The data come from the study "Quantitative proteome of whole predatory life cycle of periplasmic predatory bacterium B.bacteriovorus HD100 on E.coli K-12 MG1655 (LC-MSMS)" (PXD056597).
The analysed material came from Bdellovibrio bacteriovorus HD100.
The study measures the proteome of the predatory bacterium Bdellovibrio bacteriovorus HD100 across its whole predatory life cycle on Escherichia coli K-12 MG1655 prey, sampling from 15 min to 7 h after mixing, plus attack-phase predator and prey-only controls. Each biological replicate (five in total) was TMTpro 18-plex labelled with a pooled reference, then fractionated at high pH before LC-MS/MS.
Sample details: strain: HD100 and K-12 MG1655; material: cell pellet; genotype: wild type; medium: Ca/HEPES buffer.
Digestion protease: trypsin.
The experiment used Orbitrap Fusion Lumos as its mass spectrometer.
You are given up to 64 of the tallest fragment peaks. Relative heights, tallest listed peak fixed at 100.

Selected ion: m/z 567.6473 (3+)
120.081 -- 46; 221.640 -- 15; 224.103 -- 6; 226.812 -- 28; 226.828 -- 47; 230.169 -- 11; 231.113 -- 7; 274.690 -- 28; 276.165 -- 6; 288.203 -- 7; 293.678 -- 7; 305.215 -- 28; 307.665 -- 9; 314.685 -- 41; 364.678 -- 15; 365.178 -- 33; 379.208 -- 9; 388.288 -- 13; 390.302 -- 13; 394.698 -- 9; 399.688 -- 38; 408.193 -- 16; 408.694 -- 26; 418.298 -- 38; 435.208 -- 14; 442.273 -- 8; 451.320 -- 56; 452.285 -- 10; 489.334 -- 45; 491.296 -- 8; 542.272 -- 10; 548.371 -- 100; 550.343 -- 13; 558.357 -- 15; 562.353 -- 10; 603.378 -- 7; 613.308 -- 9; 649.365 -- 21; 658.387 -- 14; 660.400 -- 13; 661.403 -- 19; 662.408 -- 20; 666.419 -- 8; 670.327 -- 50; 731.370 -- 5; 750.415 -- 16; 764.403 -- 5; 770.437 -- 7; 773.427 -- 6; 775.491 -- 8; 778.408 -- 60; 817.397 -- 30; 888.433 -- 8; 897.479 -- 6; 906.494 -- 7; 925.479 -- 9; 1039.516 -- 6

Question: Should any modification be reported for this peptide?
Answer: Yes, list a TMTpro tag on the N-terminus, carbamidomethylation on C3 and a TMTpro tag on K9.

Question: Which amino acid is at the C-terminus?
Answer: Lysine, symbol K.

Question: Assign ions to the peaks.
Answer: imm. F (120.081) | y2 2+ (274.690) | intact tag (305.215) | a1 (390.302) | b1 (418.298) | y1 (451.320) | b2 (489.334) | y2 (548.371) | b3 (649.365) | y3 (662.408) | a4 (750.415) | b4 (778.408) | a5 (897.479) | y5-NH3 (906.494) | b5 (925.479) | b6 (1039.516)

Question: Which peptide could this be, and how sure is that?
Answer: [+304.2071]-IAC[+57.0215]EFNNPK[+304.2071]
Conf.: high, 99%
Other candidates: n/a
Likely co-fragmented peptide: [+304.2071]-HGDDSAFGAYFGR, 3+, precursor 568.61. Ions: y3 (379.208) | y4 (542.272) | y5 (613.308) | y6 (670.327) | y7 (817.397) | y8 (888.433)